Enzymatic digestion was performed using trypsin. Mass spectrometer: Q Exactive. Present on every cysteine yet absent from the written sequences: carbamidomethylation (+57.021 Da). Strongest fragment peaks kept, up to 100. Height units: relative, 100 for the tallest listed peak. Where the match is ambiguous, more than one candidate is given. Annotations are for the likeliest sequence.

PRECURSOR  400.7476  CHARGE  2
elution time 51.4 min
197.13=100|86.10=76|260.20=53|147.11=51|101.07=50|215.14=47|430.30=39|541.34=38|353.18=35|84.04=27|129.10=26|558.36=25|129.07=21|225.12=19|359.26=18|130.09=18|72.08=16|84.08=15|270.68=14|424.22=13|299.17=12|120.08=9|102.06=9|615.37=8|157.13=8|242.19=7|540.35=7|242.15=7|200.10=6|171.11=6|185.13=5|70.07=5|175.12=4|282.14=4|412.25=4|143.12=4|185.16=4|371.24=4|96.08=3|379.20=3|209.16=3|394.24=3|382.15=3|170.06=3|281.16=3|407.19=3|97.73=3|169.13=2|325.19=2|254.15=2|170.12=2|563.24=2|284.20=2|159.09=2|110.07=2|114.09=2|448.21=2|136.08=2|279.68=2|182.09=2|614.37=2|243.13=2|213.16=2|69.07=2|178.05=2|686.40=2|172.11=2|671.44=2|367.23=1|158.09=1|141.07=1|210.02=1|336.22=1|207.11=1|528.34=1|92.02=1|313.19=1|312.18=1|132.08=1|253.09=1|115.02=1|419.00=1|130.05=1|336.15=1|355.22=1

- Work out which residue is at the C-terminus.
  Lysine [K].

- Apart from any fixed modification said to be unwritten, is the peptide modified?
  No, nothing to report.

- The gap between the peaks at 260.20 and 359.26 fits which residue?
  The residue matching the gap of 99.06 is valine (V), residue mass 99.07.

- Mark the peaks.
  {"147.11": "y1 +K", "260.20": "y2 +L", "359.26": "y3 +V", "430.30": "y4 +A", "558.36": "y5 +Q", "279.68": "y5²⁺", "671.44": "y6 +I", "336.22": "y6²⁺", "243.13": "b2 +EI", "129.10": "y1-H2O", "130.09": "y1-NH3", "242.19": "y2-H2O", "541.34": "y5-NH3", "225.12": "b2-H2O", "353.18": "b3-H2O", "424.22": "b4-H2O", "102.06": "a1", "215.14": "a2", "143.12": "int(AV-CO)", "171.11": "int(AV)", "172.11": "int(QA-CO)", "185.16": "int(VL-CO)", "200.10": "int(QA)", "213.16": "int(VL)", "242.15": "int(IQ)", "284.20": "int(AVL)", "299.17": "int(QAV)", "313.19": "int(IQA)", "412.25": "int(IQAV)", "72.08": "immonium V", "84.04": "immonium E-H2O", "84.08": "immonium K-NH3", "86.10": "immonium L/I", "101.07": "immonium Q"}

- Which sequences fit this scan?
  EIQAVLK
P(correct): 0.99

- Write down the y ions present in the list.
  y1, y2, y3, y4, y5 and y6.

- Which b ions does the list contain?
  b2.

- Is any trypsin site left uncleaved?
  The peptide contains none.

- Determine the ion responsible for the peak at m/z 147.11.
  m/z 147.11 is assigned as y1, that is, the last residue (K), charge 1+.